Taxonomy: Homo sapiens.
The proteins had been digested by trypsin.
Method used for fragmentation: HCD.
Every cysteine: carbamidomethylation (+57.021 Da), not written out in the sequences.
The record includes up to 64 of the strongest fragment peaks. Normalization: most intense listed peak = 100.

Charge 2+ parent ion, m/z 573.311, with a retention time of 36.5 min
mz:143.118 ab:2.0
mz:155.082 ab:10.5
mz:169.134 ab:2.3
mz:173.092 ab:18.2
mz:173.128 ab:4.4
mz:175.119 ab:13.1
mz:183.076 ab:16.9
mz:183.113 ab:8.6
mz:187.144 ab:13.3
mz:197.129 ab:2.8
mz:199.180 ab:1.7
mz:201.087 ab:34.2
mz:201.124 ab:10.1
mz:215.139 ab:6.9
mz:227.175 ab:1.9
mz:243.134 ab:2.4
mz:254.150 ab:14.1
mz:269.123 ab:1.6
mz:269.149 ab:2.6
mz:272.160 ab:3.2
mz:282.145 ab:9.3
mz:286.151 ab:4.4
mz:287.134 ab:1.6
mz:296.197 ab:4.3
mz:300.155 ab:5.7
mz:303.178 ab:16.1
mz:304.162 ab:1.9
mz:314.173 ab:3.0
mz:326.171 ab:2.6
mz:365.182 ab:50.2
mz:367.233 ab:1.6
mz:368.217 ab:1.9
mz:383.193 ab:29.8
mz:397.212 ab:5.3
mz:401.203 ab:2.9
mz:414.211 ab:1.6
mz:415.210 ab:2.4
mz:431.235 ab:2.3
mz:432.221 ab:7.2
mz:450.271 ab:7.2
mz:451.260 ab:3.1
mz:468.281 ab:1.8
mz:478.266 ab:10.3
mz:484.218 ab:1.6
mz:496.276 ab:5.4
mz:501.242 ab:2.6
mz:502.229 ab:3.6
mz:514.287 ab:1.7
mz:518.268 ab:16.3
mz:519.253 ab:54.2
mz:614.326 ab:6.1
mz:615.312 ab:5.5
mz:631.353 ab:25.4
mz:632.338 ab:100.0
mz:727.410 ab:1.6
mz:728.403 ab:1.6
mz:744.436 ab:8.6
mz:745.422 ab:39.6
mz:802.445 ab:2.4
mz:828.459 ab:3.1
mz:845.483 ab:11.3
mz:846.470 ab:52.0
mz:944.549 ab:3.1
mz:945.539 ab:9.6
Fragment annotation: {"175.119": "y1 +R", "303.178": "y2 +Q", "432.221": "y3 +Q(deam)", "519.253": "y4 +S", "632.338": "y5 +L", "745.422": "y6 +I", "846.470": "y7 +T", "945.539": "y8 +V", "201.087": "b2 +EA", "300.155": "b3 +V", "401.203": "b4 +T", "514.287": "b5 +I", "286.151": "y2-NH3", "414.211": "y3-H2O", "501.242": "y4-H2O", "502.229": "y4-NH3", "614.326": "y5-H2O", "615.312": "y5-NH3", "727.410": "y6-H2O", "828.459": "y7-H2O", "183.076": "b2-H2O", "282.145": "b3-H2O", "383.193": "b4-H2O", "496.276": "b5-H2O", "173.092": "a2", "272.160": "a3", "173.128": "int VT-CO", "183.113": "int VT-H2O", "187.144": "int TI-CO", "197.129": "int TI-H2O", "199.180": "int IL-CO", "201.124": "int VT", "215.139": "int TI", "227.175": "int IL"}
Sequence: EAVTILSQ(deam)QR
Posterior probability: 60%
Next best: EAVTILSQQ(deam)R (40%)
The fragments leave the site open.
Neutral mass: 1144.607 Da